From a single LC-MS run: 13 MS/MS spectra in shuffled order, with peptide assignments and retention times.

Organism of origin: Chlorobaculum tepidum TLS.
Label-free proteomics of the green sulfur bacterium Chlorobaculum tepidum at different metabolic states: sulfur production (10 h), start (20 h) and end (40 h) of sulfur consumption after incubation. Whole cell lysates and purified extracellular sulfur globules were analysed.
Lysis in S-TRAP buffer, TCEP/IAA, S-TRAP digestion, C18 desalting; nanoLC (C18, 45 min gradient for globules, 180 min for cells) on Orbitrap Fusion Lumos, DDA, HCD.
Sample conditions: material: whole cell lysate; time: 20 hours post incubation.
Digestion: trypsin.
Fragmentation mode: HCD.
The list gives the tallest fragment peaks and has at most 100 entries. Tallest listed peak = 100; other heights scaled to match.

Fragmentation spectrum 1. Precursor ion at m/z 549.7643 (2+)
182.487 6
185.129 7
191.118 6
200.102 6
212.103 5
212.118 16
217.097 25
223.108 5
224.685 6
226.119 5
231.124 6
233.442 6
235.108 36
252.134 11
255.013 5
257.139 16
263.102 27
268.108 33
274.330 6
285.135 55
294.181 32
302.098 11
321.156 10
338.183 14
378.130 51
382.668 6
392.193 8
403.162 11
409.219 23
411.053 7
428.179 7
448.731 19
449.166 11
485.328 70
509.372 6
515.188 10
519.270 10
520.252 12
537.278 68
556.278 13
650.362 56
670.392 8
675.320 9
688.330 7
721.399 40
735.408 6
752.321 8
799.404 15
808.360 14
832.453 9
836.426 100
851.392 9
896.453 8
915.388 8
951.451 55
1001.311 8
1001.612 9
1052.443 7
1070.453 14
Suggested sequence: FDDAIQAYR
Probability: 99%
Other possibilities: none in contention
Peaks accounted for:
- y7, 836.426
- y4, 537.278
- y5, 650.362
- y8, 951.451
- b3, 378.130
- y6, 721.399
- a2, 235.108
- b2, 263.102
- y3, 409.219
- y2, 338.183
- y4-NH3, 520.252
- b4, 449.166
- int DDA, 302.098
- y2-NH3, 321.156
- y4-H2O, 519.270
- y3-NH3, 392.193
- int AI, 185.129
- int QA, 200.102
Retention time: 78.1 min

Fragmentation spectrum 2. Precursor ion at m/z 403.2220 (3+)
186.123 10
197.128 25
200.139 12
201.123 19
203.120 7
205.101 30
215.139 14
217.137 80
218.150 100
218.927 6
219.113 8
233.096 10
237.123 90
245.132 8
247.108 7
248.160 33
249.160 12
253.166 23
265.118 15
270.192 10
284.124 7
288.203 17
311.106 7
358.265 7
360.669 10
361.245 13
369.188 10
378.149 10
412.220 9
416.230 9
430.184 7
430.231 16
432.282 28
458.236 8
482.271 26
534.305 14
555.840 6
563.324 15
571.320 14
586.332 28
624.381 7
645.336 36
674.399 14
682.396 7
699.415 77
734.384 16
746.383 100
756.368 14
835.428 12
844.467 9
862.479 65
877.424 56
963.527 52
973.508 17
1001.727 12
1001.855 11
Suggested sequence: IMTYLRPDAK
Probability: 99%
Other possibilities: none in contention
Peaks accounted for:
- y2, 218.150
- a2, 217.137
- y6, 699.415
- y7, 862.479
- y8, 963.527
- y5, 586.332
- y8^2, 482.271
- y2-NH3, 201.123
- y4, 430.231
- int TYLR, 534.305
- y2-H2O, 200.139
- int RPD, 369.188
- y4-H2O, 412.220
- y7-H2O, 844.467
- b2, 245.132
- int PDA, 284.124
Retention time: 78.1 min

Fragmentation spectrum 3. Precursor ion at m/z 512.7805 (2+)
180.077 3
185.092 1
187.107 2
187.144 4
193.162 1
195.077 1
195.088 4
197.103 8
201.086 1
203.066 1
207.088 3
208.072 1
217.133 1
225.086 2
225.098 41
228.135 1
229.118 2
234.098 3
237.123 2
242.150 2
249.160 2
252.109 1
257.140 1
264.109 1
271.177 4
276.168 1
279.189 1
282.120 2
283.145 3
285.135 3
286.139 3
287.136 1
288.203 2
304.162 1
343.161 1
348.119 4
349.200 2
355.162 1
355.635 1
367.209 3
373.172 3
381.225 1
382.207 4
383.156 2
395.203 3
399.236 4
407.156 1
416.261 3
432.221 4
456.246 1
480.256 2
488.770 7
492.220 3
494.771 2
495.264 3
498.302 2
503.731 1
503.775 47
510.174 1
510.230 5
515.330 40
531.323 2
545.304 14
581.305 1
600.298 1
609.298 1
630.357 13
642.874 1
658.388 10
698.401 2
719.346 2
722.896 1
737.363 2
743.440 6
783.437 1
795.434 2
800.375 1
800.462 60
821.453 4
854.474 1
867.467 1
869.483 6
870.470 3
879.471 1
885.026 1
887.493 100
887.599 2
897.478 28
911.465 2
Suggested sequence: HSGIDVQLR
Probability: 99%
Other possibilities: none in contention
Peaks accounted for:
- y8, 887.493
- y7, 800.462
- precursor-H2O^2, 503.775
- b2, 225.098
- y4, 515.330
- y5, 630.357
- a2, 197.103
- y8-H2O, 869.483
- y6, 743.440
- b5, 510.230
- y3-NH3, 399.236
- y2-NH3, 271.177
- b5-H2O, 492.220
- b2-H2O, 207.088
- int SGID, 373.172
- int GID, 286.139
- b4, 395.203
- a4, 367.209
- y8-NH3, 870.470
- y3, 416.261
- b7-H2O, 719.346
- y2, 288.203
- b7, 737.363
- int QL, 242.150
- int ID, 229.118
- b3, 282.120
- y4-NH3, 498.302
- int VQ, 228.135
- y7-NH3, 783.437
- b3-H2O, 264.109
- b6, 609.298
- int DVQ, 343.161
- a6, 581.305
- int IDVQ, 456.246
Looks chimeric with: DSYILQER (2+, m/z 512.26): b2 203.066, y2 304.162, y3 432.221, y4 545.304, y5 658.388, y6 821.453
Retention time: 72.1 min

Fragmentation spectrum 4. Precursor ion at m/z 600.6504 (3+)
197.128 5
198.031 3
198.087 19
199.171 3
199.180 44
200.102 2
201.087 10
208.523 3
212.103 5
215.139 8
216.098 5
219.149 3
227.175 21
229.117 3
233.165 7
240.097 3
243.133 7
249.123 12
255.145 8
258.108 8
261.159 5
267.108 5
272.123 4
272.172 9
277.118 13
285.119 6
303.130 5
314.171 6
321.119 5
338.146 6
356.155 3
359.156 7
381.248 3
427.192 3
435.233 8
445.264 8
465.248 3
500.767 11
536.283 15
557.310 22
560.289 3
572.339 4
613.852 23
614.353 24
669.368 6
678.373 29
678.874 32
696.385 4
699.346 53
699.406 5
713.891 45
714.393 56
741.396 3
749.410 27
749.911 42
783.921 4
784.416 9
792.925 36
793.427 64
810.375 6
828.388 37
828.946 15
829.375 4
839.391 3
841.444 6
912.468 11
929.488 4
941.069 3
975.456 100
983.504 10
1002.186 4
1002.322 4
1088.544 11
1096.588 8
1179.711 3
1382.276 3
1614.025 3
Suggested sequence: GSASAAEILAGALQDNRR
Probability: 99%
Other possibilities: none in contention
Peaks accounted for:
- y15^2+i, 793.427
- y13^2+i, 714.393
- y13^2, 713.891
- y14^2+i, 749.911
- y15^2, 792.925
- y12^2+i, 678.874
- y12^2, 678.373
- y14^2, 749.410
- y11^2+i, 614.353
- y11^2, 613.852
- y10^2, 557.310
- b3-H2O, 198.087
- y8-NH3, 912.468
- y9^2, 500.767
- y9-NH3, 983.504
- y10-NH3, 1096.588
- y3, 445.264
- int SAAE, 359.156
- int AEI, 314.171
- b4-H2O, 285.119
- y12-H2O^2, 669.368
- b3, 216.098
- b4, 303.130
- y8, 929.488
- int AAE, 272.123
- y15-H2O^2, 783.921
- b6-H2O, 427.192
- b5-H2O, 356.155
- y8^2, 465.248
- y4, 560.289
- int AGA, 200.102
Looks chimeric with: LLFEYTYPR (2+, m/z 601.32): b2 227.175, y2 272.172, y3 435.233, y4 536.283, y5 699.346, y6 828.388, y7 975.456, y8 1088.544
Retention time: 124.0 min

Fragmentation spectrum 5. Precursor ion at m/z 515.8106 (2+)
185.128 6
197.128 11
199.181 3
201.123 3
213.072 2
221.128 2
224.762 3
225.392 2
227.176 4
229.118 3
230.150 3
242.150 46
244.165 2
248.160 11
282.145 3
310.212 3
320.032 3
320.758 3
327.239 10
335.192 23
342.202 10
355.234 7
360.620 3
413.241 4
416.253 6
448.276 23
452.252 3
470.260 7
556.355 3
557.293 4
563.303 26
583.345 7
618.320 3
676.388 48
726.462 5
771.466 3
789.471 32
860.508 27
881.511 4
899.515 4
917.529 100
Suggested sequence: IGALLDLSTK
Probability: 99%
Other possibilities: none in contention
Peaks accounted for:
- y9, 917.529
- y6, 676.388
- b3, 242.150
- y7, 789.471
- y8, 860.508
- y5, 563.303
- y4, 448.276
- y3, 335.192
- y2, 248.160
- a4, 327.239
- int LLD, 342.202
- b4, 355.234
- b6, 583.345
- int AL, 185.128
- y9-H2O, 899.515
- int ALLD, 413.241
- int LL, 227.176
- int LL-CO, 199.181
- int LS, 201.123
- y7-H2O, 771.466
- int LD, 229.118
- y2-H2O, 230.150
Retention time: 118.3 min

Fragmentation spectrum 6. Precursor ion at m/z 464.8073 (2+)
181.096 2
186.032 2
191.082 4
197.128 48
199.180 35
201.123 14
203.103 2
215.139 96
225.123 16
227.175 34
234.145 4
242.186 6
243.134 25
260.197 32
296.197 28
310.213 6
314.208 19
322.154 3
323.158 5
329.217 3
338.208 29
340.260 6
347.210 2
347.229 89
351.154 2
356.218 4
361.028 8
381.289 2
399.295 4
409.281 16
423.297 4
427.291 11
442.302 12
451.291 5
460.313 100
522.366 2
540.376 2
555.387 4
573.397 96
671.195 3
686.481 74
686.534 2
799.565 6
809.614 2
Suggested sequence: ELLLLSLK
Probability: 99%
Other possibilities: none in contention
Peaks accounted for:
- y4, 460.313
- y5, 573.397
- a2, 215.139
- y3, 347.229
- y6, 686.481
- int LL-CO, 199.180
- int LL, 227.175
- y2, 260.197
- b3-H2O, 338.208
- int LLS-H2O, 296.197
- b2, 243.134
- int LLS, 314.208
- b2-H2O, 225.123
- int LS, 201.123
- y4-H2O, 442.302
- int LLLS, 427.291
- int LLL, 340.260
- y2-H2O, 242.186
- y7, 799.565
- b4-H2O, 451.291
- b3, 356.218
- y5-H2O, 555.387
- y3-H2O, 329.217
Retention time: 148.6 min

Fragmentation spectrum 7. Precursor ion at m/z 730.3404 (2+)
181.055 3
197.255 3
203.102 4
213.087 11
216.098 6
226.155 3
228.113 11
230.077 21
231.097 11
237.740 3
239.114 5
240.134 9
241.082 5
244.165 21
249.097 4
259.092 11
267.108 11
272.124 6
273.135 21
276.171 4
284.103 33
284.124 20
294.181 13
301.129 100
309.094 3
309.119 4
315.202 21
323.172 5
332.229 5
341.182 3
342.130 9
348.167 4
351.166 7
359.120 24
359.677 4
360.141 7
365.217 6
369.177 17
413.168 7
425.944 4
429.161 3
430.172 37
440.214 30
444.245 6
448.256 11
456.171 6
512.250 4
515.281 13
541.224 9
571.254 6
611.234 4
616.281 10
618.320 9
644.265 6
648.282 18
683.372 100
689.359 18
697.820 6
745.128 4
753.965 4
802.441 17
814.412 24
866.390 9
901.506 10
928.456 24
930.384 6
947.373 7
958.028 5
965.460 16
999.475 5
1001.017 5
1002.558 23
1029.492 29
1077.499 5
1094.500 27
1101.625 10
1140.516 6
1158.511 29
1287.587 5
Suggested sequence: ATEETNMPAAEAPK
Probability: 99%
Other possibilities: none in contention
Peaks accounted for:
- y7, 683.372
- int PAAEA, 440.214
- y8, 814.412
- y9, 928.456
- y2, 244.165
- y3, 315.202
- b3-H2O, 284.124
- int PAAE, 369.177
- y5, 515.281
- int PAA, 240.134
- int TEE-H2O, 342.130
- b4-H2O, 413.168
- int TEE, 360.141
- y4, 444.245
- int AAE, 272.124
- y12, 1287.587
- y2-H2O, 226.155
Looks chimeric with: YHEVDSSEM[+15.9949]AFK (2+, m/z 729.81): y2 294.181, b2 301.129, y3 365.217, b3 430.172, y4 512.250, b5 644.265, y8 930.384, b8 947.373
Retention time: 55.1 min

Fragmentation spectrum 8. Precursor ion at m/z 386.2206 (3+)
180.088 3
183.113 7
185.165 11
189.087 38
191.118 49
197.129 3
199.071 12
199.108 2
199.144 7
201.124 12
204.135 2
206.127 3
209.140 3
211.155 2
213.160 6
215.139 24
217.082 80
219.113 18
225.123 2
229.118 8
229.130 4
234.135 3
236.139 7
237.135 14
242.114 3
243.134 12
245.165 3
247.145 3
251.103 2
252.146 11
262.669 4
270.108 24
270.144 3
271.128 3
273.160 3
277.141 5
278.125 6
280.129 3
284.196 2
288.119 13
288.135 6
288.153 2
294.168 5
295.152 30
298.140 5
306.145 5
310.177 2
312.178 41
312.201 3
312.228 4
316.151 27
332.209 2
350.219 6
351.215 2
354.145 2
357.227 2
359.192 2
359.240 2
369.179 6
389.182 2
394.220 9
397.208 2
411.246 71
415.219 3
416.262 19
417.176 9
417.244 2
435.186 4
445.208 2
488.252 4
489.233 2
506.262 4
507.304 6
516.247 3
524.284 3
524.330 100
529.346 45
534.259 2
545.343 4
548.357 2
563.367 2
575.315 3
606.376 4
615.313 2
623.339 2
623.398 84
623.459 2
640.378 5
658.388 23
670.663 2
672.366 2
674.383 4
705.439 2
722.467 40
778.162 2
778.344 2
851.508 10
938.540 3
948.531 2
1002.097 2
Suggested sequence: FASEVVLVHR
Probability: 99%
Other possibilities: none in contention
Peaks accounted for:
- y4, 524.330
- y5, 623.398
- int SE, 217.082
- y3, 411.246
- a2, 191.118
- y2, 312.178
- y6, 722.467
- int SE-CO, 189.087
- y2-NH3, 295.152
- int SEV, 316.151
- int ASE-H2O, 270.108
- b2, 219.113
- int VH, 237.135
- int ASE, 288.119
- int EV-CO, 201.124
- int SE-H2O, 199.071
- int VL-CO, 185.165
- y7, 851.508
- y3-NH3, 394.220
- b4-H2O, 417.176
- int EV, 229.118
- int VV, 199.144
- y4-NH3, 507.304
- int VL, 213.160
- int LVH, 350.219
- b3-H2O, 288.135
- b3, 306.145
- y2-H2O, 294.168
- int SEV-H2O, 298.140
- y5-NH3, 606.376
- int VVL, 312.228
- b4, 435.186
- a5, 506.262
- y4^2, 262.669
- b5-H2O, 516.247
- y8, 938.540
- int SEVV, 415.219
- y3^2, 206.127
- int VH-CO, 209.140
- y5^2, 312.201
- b5, 534.259
- b6-H2O, 615.313
- y6-NH3, 705.439
Looks chimeric with: IELGLAR (2+, m/z 386.24): b2 243.134, y3 359.240, y4 416.262, y5 529.346, y6 658.388
Retention time: 88.3 min

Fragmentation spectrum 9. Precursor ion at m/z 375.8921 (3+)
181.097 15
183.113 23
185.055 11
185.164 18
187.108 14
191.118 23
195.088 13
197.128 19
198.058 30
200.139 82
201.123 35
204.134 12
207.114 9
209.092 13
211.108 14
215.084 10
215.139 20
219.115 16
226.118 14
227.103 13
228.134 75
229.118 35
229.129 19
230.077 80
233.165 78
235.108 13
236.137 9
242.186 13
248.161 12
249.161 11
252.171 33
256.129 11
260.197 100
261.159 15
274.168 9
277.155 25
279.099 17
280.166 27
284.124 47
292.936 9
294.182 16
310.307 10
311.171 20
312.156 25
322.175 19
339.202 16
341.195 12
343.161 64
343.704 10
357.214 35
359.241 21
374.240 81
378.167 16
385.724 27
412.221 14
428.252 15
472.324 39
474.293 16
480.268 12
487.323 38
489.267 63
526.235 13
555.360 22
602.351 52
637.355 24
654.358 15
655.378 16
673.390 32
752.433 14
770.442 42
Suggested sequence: NIKPGELNLK
Probability: 99%
Other possibilities: none in contention
Peaks accounted for:
- y2, 260.197
- a2, 200.139
- y3, 374.240
- b2, 228.134
- int PGE, 284.124
- y7, 770.442
- y4, 487.323
- y3-NH3, 357.214
- y6, 673.390
- y7^2, 385.724
- b6-H2O^2, 311.171
- b3-NH3, 339.202
- y6-H2O, 655.378
- int KPGE, 412.221
- b7, 752.433
- b2-NH3, 211.108
- y2-H2O, 242.186
Retention time: 78.0 min

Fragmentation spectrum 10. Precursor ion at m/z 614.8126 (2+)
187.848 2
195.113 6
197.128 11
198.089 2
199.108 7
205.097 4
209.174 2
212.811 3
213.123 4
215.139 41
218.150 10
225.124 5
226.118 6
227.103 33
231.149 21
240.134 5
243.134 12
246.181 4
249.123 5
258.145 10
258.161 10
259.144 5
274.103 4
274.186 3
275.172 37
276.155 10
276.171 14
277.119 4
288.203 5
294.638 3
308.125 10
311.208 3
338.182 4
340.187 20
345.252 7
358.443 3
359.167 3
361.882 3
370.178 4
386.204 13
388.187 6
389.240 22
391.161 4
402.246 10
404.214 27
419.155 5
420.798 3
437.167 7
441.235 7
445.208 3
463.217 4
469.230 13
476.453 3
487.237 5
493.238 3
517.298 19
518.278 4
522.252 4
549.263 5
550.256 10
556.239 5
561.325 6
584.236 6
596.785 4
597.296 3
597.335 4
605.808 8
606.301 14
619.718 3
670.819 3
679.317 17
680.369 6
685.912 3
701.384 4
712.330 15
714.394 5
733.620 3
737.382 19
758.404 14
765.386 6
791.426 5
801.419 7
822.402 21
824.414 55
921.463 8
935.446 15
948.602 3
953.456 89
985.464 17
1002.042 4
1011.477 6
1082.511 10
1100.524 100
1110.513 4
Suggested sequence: KFESGYIEGAK
Probability: 99%
Other possibilities: none in contention
Peaks accounted for:
- y10, 1100.524
- y9, 953.456
- y8, 824.414
- y3, 275.172
- y4, 404.214
- y5, 517.298
- y7, 737.382
- b6, 712.330
- y9-H2O, 935.446
- b2, 276.171
- precursor-NH3^2, 606.301
- y4-H2O, 386.204
- y2, 218.150
- b2-H2O, 258.161
- y3-NH3, 258.145
- int SGY, 308.125
- b10, 1082.511
- precursor-H2O^2, 605.808
- int ESGY, 437.167
- b9, 1011.477
- b3-NH3, 388.187
- int FE-CO, 249.123
- b2-NH3, 259.144
- b5, 549.263
- int FE, 277.119
- int ESG, 274.103
Looks chimeric with: EIYGGM[+15.9949]SEVVK (2+, m/z 614.30): b2 243.134, y2 246.181, y3 345.252, b4 463.217, y5 561.325, y7 765.386, y8 822.402, y9 985.464
Retention time: 63.5 min

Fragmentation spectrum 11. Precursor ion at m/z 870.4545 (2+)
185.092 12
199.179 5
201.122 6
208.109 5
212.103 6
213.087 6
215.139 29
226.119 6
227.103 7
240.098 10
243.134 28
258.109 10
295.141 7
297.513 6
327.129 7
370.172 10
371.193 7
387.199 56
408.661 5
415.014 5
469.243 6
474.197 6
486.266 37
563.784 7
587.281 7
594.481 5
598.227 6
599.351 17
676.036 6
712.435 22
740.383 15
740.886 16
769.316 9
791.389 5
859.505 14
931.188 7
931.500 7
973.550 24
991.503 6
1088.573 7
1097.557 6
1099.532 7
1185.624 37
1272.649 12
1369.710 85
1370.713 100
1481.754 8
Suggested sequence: IEQPSPDNFLIVPDR
Probability: 99%
Other possibilities: none in contention
Peaks accounted for:
- y12+i, 1370.713
- y12, 1369.710
- y3, 387.199
- y4, 486.266
- y10, 1185.624
- a2, 215.139
- b2, 243.134
- y8, 973.550
- y6, 712.435
- y5, 599.351
- y13-H2O^2+i, 740.886
- y13-H2O^2, 740.383
- y7, 859.505
- int PS, 185.092
- y11, 1272.649
- int EQ, 258.109
- int EQ-H2O, 240.098
- y3-NH3, 370.172
- b3, 371.193
- int PDNFL, 587.281
- int PDN, 327.129
- y9, 1088.573
- int PDNF, 474.197
- int QP, 226.119
- int PD, 213.087
- y4-NH3, 469.243
Retention time: 134.3 min

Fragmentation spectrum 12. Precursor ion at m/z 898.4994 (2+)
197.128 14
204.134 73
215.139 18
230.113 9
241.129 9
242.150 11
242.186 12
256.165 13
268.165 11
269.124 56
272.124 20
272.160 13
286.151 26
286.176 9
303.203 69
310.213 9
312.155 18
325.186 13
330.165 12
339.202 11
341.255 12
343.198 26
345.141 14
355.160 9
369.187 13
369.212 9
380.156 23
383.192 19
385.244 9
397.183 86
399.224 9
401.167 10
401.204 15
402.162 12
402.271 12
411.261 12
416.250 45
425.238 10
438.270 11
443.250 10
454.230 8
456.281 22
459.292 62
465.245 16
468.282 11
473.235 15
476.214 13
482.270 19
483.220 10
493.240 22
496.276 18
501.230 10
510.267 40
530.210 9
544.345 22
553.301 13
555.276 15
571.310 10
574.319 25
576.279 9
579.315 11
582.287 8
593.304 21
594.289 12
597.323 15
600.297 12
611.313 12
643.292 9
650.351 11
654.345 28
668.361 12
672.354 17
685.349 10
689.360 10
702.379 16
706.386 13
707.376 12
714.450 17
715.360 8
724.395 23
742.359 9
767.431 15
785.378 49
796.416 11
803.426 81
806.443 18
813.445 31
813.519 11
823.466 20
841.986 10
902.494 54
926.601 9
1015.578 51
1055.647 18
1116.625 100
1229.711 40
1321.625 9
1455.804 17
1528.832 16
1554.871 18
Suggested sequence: VAPGNQLTLVTQDGVVGK
Probability: 99%
Other possibilities: none in contention
Peaks accounted for:
- y11, 1116.625
- int PGNQ, 397.183
- y8, 803.426
- y2, 204.134
- y3, 303.203
- y5, 459.292
- int PGN, 269.124
- y9, 902.494
- y10, 1015.578
- y12, 1229.711
- int PGNQL, 510.267
- y16^2, 813.445
- int QLT, 343.198
- y6, 574.319
- int QLTL, 456.281
- int DGV, 272.124
- y15, 1528.832
- y7, 702.379
- int TQD, 345.141
- int GVV, 256.165
- b4, 325.186
- int TQDG, 402.162
- int PGNQLT, 611.313
- y4, 402.271
- b3, 268.165
- y7-NH3, 685.349
- y4-NH3, 385.244
- y3-NH3, 286.176
Retention time: 111.5 min

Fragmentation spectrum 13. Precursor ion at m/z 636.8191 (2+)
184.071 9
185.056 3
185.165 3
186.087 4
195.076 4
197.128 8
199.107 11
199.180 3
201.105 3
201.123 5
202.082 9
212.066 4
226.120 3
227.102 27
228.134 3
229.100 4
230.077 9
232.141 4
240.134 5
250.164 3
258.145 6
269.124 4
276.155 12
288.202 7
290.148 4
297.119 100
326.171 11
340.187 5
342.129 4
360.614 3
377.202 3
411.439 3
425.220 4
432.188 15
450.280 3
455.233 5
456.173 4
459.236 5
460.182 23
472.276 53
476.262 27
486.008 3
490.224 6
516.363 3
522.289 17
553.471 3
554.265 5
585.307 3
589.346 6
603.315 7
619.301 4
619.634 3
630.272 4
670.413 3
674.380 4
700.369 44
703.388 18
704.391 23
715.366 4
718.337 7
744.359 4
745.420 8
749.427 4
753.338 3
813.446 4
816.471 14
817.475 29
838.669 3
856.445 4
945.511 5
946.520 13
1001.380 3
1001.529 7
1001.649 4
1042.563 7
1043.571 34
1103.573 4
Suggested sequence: [-17.0265]-QGQYIPMPVEK
Probability: 99%
Other possibilities: none in contention
Peaks accounted for:
- b3, 297.119
- y4, 472.276
- y6, 700.369
- b4, 460.182
- a4, 432.188
- y2, 276.155
- int PVE, 326.171
- y5, 603.315
- y2-H2O, 258.145
- int PMPVE, 554.265
- y7, 813.446
- int PMPV, 425.220
- a3, 269.124
- y5-H2O, 585.307
Looks chimeric with: NDPEINLPGFR (2+, m/z 636.32): b2 230.077, b4 456.173, y4 476.262, y5 589.346, y6 703.388, y7 816.471, y8 945.511, y9 1042.563
Retention time: 119.4 min